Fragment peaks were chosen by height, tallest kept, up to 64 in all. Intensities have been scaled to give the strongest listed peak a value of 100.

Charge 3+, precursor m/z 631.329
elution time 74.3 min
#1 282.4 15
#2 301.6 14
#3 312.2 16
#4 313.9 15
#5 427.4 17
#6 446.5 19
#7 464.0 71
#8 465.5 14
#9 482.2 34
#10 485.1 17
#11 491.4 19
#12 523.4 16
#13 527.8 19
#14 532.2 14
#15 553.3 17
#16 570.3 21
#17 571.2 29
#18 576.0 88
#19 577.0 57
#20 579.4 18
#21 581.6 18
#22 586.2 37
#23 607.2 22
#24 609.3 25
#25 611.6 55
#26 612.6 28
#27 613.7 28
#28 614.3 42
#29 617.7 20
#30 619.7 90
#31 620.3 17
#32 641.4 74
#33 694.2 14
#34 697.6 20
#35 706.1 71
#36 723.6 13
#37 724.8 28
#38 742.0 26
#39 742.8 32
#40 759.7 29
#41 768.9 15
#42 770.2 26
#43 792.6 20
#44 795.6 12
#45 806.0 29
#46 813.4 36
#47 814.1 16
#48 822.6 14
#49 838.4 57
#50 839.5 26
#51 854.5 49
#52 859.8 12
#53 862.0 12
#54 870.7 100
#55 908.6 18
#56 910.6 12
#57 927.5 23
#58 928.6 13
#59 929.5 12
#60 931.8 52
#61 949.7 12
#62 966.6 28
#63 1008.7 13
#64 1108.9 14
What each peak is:
282.4 → y2+
482.2 → y4+
611.6 → y5+
838.4 → y7+
966.6 → y8+
576.0 → y10++
570.3 → b5+
813.4 → b8+
464.0 → b9++
527.8 → b10++
706.1 → b13++
806.0 → b15++
870.7 → b16++
312.2 → b3-NH3+
553.3 → b5-NH3+
641.4 → b6+ or b12++
612.6 → y5+ iso1
839.5 → y7+ iso1
Top hit: AQEQLATALQNLEEAEK[Label:13C(6)] [firm, 99%]
Formula: C73[13C]6H132N22O31 | Bond coverage: 9 of 16 | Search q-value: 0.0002 | Protein: Tropomyosin alpha-4 chain (Tpm4, Q6IRU2) | Protein positions: 66-82 | Protein's organism: Mus musculus

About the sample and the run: In terms of species, the sample is from Mus musculus. The sample was digested using trypsin. Acquired on LTQ Orbitrap. Low-resolution MS/MS; allow 0.5 m/z on fragment masses.